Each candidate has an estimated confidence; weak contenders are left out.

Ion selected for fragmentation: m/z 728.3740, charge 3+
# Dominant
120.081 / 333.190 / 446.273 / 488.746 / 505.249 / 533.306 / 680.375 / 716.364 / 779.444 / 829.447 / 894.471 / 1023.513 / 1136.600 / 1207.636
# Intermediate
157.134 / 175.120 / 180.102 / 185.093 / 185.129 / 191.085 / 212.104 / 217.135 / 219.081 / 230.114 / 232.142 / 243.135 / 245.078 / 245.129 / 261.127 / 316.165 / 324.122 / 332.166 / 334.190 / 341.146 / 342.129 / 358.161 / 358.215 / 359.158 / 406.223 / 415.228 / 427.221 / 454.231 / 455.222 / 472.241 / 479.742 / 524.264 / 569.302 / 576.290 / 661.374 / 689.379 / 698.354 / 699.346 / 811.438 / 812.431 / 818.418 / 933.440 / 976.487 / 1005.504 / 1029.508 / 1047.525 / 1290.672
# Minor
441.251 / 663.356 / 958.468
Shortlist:
#1 QTELPFLM(+15.99)AIEDVFSITGR (0.99)
Mods: oxidation on M8
Elemental formula: C98H155N23O31S
Calculated monoisotopic mass: 2182.0980 Da
Error: +1.0 ppm
Labelled peaks: 120.08 -> imm F | 157.13 -> int AI-CO | 175.12 -> y1 | 185.13 -> int AI | 191.09 -> int M(+15.99)A-CO | 212.10 -> b2-H2O | 217.14 -> int PF-CO | 219.08 -> int M(+15.99)A | 230.11 -> b2 | 232.14 -> y2 | 243.14 -> int EL | 245.08 -> int ED | 245.13 -> int PF | 261.13 -> int LM(+15.99) | 316.17 -> y3-NH3 | 332.17 -> int LM(+15.99)A | 333.19 -> y3 | 341.15 -> b3-H2O | 342.13 -> b3-NH3 | 358.16 -> int IED | 358.22 -> int LPF | 359.16 -> b3 | 446.27 -> y4 | 454.23 -> b4-H2O | 472.24 -> b4 | 505.25 -> int PFLM(+15.99) | 533.31 -> y5 | 576.29 -> int PFLM(+15.99)A | 680.38 -> y6 | 698.35 -> b6-H2O | 716.36 -> b6 | 779.44 -> y7 | 811.44 -> b7-H2O | 829.45 -> b7 | 894.47 -> y8 | 958.47 -> b8-H2O | 976.49 -> b8 | 1005.50 -> y9-H2O | 1023.51 -> y9 | 1029.51 -> b9-H2O | 1047.53 -> b9 | 1136.60 -> y10 | 1207.64 -> y11 | 1290.67 -> y12-CH4SO

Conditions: The peptides result from digestion with trypsin. These are HCD spectra.